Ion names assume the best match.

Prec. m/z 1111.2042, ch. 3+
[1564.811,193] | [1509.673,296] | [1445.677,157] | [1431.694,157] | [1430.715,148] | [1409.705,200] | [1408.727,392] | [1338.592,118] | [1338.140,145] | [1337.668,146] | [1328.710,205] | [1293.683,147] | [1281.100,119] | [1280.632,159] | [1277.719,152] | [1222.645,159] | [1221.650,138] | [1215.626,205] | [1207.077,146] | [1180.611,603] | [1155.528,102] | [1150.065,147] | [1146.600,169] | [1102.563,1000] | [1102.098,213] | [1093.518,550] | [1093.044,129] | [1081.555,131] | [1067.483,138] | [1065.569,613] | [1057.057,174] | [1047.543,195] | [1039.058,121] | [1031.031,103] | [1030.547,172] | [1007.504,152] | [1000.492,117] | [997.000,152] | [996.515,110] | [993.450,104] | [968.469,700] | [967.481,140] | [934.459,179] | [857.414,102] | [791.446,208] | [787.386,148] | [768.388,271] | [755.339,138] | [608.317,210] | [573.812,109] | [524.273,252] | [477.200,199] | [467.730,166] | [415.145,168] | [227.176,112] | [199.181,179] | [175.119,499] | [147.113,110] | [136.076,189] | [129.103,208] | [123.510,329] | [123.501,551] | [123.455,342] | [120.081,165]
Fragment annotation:
y13: 1509.673
b9^2: 524.273
b11-18^2: 608.317
y1-18: 129.103
b11-18: 1215.626
b12-18: 1328.710
internal PSYE: 477.200
b9: 1047.543
imm(Y): 136.076
b8: 934.459
b10: 1146.600
b8^2: 467.730
imm(F): 120.081
y13-64: 1445.677
b7: 787.386
y13^2: 755.339
y1: 147.113
b10^2: 573.812
y17^2: 993.450
y10: 1155.528
Peptide: GHDHVLQFLVSIPSYEPQETDSLSQM(ox)ETK 0.90
PTMs: oxidation on M26; Formula: C145H223N37O51S; Calculated monoisotopic mass: 3330.5714 Da; Precursor error: +5.8 ppm; Explained intensity: 25%; Cleavages seen: 8 of 28; Protein match: Periplakin (PPL, O60437); Position in protein: 738-766; Organism: Homo sapiens; Neutral mass: 3330.591 Da

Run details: The analysed material came from Homo sapiens. Cells grown 72 h, crosslinked with DTBP, lysed in RIPA, cell bodies washed off, adhesion complexes scraped, acetone-precipitated, in-gel trypsin digested; nanoLC-MS/MS (UltiMate 3000, Q Exactive HF, 60 min gradient), Mascot/Scaffold spectral counting. Sample conditions: material: integrin adhesion complexes from keratinocytes; time: 72 h culture; extract: DTBP-crosslinked integrin adhesion complex isolation, in-gel trypsin digestion. Digestion was done with trypsin. Instrument used: Q Exactive HF.